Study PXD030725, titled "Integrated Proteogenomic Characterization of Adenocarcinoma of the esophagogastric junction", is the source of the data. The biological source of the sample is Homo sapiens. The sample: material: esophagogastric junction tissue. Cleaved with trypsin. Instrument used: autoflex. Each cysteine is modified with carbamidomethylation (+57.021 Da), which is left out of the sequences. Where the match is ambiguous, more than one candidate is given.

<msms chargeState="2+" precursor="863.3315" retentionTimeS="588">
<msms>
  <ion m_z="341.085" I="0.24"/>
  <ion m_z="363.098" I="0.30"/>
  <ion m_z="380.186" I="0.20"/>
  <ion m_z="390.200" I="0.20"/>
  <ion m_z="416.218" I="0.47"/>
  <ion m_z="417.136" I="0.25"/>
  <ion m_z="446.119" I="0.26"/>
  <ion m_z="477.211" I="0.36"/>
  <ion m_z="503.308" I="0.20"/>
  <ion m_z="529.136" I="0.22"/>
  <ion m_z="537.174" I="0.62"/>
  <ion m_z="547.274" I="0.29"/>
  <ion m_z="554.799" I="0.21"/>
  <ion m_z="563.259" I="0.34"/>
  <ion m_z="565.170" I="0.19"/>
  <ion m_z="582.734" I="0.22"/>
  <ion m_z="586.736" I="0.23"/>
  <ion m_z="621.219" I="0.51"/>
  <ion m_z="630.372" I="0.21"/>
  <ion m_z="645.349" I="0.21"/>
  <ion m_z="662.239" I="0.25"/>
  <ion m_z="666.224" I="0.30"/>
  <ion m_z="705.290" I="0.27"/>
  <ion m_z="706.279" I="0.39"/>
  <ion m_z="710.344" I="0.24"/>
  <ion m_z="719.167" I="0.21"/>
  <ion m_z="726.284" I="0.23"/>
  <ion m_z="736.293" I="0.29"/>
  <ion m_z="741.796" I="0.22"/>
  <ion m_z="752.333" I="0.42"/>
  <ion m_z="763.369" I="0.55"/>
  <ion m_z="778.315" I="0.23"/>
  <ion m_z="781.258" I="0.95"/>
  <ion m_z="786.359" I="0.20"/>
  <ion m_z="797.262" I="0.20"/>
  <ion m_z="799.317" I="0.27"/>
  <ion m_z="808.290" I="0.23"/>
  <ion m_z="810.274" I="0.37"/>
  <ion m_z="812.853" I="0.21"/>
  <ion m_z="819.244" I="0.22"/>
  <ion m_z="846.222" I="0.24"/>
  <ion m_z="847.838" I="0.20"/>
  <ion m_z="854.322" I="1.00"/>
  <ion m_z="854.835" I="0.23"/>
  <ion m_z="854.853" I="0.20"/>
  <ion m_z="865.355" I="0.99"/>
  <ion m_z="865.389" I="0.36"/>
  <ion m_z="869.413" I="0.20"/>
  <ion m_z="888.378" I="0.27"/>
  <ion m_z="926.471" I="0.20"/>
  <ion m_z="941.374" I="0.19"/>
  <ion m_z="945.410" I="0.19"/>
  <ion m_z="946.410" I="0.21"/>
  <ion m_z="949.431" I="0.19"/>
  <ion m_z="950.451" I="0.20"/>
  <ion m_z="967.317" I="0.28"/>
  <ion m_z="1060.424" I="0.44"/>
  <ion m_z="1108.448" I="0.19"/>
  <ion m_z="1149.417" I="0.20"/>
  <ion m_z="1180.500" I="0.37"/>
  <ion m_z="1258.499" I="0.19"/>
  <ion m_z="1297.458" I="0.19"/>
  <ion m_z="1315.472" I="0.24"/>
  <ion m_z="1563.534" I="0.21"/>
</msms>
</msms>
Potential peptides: no peptide assigned
Observed mass: 1724.648 Da